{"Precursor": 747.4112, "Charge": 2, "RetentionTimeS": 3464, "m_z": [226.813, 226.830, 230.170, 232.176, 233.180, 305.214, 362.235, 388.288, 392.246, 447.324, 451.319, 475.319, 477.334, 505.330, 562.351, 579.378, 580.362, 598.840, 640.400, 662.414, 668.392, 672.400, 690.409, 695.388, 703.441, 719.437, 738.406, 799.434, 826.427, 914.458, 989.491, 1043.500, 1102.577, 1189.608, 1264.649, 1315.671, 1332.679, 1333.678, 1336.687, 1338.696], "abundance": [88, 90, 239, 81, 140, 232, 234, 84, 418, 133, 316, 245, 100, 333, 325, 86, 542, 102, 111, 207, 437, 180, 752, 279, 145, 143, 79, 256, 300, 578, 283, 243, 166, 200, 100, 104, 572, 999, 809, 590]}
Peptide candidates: {"[+304.2071]-SLYMDEK[+304.2071]": "99%"}
Monoisotopic mass: 1492.8093 Da; Share of listed intensity explained: 44%; Bond coverage: 6 of 6; Protein's organism: Bdellovibrio bacteriovorus; Precursor neutral mass: 1492.808 Da; Order not shown by the fragments: none
Fragment matches:
m/z 451.319: y1
m/z 580.362: y2
m/z 695.388: y3
m/z 826.427: y4
m/z 989.491: y5
m/z 1102.577: y6
m/z 392.246: b1
m/z 505.330: b2
m/z 668.392: b3
m/z 799.434: b4
m/z 914.458: b5
m/z 1043.500: b6
m/z 562.351: y2-H2O
m/z 477.334: a2
m/z 640.400: a3
m/z 738.406: precursor-H2O^2
m/z 305.214: whole tag

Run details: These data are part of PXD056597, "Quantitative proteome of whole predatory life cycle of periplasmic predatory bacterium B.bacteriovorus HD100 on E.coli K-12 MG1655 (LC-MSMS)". The biological material was derived from Bdellovibrio bacteriovorus HD100. Conditions of this sample: strain: HD100 and K-12 MG1655; material: cell pellet; genotype: wild type; medium: Ca/HEPES buffer. The protease here was trypsin. Recorded on Orbitrap Fusion Lumos.